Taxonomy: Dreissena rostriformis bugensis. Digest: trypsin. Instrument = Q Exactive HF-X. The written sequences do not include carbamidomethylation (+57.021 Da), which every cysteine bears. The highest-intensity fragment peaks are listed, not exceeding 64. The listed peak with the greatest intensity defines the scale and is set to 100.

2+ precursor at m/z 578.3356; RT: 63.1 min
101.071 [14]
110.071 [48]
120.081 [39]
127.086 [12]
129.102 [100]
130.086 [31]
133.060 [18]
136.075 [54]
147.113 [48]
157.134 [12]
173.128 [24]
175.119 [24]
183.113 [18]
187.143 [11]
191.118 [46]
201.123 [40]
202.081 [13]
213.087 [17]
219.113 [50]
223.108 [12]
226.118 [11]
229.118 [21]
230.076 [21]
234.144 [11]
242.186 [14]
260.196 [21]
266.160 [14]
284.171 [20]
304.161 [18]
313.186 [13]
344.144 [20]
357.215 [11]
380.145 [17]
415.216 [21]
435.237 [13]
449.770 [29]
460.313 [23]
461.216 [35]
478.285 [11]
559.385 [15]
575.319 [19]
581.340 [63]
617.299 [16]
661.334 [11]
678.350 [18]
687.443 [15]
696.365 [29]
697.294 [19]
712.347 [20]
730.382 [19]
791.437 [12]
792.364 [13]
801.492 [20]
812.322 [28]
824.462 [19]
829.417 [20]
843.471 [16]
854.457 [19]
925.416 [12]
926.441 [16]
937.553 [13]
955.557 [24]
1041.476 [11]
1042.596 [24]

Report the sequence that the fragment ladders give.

The neutral mass is 1154.657 Da for the 2+ precursor at m/z 578.3356.

Take water plus a proton (19.018) as the start and read the y series from the C-terminus:
y1 147.113: +128.095 = K
y2 260.196: +113.083 = L/I
y4 460.313: +200.117 = a mass that would fit L/I + S, or T + V
y5 559.385: +99.072 = V
y6 687.443: +128.058 = Q
y7 801.492: +114.049 = N
y9 955.557: +154.065 = a mass that would fit G + P
y10 1042.596: +87.039 = S
Gap from the last y ion to MH+: 113.07 = L/I

b ladder, starting at 1.007 for a proton, read from the N-terminus:
b2 201.123: +200.116 = a mass that would fit L/I + S, or T + V
b(n) 696.365: +495.242 = an unresolved gap

Partial sequence: LS[gap 154.065]NQV[gap 200.117]LK. L is written for L/I.

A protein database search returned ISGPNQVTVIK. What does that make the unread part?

GP weighs 154.074, for the gap of 154.065.
TV weighs 200.116, for the gap of 200.117.
Calculated mass 1154.666 Da; observed 1154.657 Da.

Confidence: 90%
Interpreted peaks: y1-H2O 129.102, y1 147.113, b2 201.123, y1-NH3 130.086, y8++ 449.770, b7 696.365, a2 173.128, y10 1042.596, y9 955.557, y4 460.313, y2 260.196, y7 801.492, b7-H2O 678.350, b2-H2O 183.113, y6 687.443, y5 559.385, y2-H2O 242.186, imm. Q 101.071, y9-H2O 937.553, y9++ 478.285